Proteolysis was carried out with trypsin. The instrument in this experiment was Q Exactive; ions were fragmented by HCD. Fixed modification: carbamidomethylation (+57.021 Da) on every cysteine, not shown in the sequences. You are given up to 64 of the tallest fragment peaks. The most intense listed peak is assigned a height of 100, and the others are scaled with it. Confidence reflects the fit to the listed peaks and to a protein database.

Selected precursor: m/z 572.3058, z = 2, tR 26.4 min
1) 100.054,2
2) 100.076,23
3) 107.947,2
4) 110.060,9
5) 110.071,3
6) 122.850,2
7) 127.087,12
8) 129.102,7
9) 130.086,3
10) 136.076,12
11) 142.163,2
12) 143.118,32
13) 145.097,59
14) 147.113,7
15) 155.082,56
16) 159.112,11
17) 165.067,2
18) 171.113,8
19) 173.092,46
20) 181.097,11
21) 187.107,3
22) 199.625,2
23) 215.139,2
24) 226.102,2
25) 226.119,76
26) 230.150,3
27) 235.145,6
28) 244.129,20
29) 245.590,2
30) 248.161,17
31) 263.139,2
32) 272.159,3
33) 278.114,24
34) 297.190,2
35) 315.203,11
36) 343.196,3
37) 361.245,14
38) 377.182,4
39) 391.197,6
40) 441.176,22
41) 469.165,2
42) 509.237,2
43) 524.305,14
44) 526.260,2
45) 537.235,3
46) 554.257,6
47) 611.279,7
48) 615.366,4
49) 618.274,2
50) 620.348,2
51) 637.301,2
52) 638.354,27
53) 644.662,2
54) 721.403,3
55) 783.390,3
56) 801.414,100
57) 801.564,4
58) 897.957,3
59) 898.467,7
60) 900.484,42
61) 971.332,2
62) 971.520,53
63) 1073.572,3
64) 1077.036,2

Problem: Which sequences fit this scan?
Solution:
1. ATAVYNYLTK (99%)

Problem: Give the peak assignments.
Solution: 129.102: y1-H2O+, 130.086: y1-NH3+, 136.076: imm. Y, 143.118: AV-CO internal, 145.097: a2+, 147.113: y1+, 155.082: b2-H2O+, 171.113: AV internal, 173.092: b2+, 215.139: LT internal, 226.119: b3-H2O+, 230.150: y2-H2O+, 235.145: VY-CO internal, 244.129: b3+, 248.161: y2+, 263.139: VY internal, 272.159: TAV internal, 278.114: YN internal, 315.203: a4+, 343.196: b4+, 361.245: y3+, 377.182: VYN internal, 391.197: NYL internal, 441.176: YNY internal, 524.305: y4+, 554.257: YNYL internal, 638.354: y5+, 801.414: y6+, 900.484: y7+, 971.520: y8+

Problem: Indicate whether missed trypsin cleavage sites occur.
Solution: No.